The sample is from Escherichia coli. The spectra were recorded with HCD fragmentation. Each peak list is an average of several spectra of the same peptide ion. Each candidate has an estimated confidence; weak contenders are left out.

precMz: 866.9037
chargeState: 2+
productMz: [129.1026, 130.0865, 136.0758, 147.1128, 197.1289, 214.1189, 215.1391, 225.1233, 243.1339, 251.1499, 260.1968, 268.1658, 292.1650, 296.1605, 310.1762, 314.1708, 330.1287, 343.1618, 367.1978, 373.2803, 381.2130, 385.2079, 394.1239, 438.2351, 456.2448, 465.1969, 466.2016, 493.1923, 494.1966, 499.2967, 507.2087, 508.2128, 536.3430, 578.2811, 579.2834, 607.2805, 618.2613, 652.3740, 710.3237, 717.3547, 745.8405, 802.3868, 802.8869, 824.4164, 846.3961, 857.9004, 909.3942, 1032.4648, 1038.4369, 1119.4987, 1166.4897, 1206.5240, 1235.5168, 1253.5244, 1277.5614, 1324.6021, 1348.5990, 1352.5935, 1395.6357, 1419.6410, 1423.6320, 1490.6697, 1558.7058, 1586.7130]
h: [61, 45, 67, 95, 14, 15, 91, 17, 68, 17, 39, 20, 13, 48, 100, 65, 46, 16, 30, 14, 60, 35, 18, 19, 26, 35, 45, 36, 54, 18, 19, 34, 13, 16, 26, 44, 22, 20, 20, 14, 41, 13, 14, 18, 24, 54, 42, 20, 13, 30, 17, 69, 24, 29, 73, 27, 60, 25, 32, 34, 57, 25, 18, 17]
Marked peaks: y1 +K = 147.1128; y2 +Y = 310.1762; y3 +A = 381.2130; y8 = 824.4164; y10 +AD(na) = 1032.4648; y11 +S = 1119.4987; y12 +S = 1206.5240; y13 +A = 1277.5614; y14 +A = 1348.5990; y15 +A = 1419.6410; y15^2 = 710.3237; y16 +A = 1490.6697; y16^2 = 745.8405; y17^2 +L = 802.3868; b2 +EL = 243.1339; b3 +A = 314.1708; b4 +A = 385.2079; b5 +A = 456.2448; b10 = 909.3942; b11 +E = 1038.4369; b13 +GA = 1166.4897; b14 +S = 1253.5244; b15 +V = 1352.5935; b16 +A = 1423.6320; y1-H2O = 129.1026; y1-NH3 = 130.0865; y2-H2O = 292.1650; b2-H2O = 225.1233; b3-H2O = 296.1605; b4-H2O = 367.1978; b5-H2O = 438.2351; b14-H2O = 1235.5168; a2 = 215.1391; a15 = 1324.6021; a16 = 1395.6357; parent-H2O^2 = 857.9004; int(AAA) = 214.1189; immonium Y = 136.0758; y17^2 iso1 = 802.8869
Interpretation: ELAAAASSADEGASVAYK plus a sodium ion in place of a proton (+21.982 Da), site not determined
Assignment confidence: 99%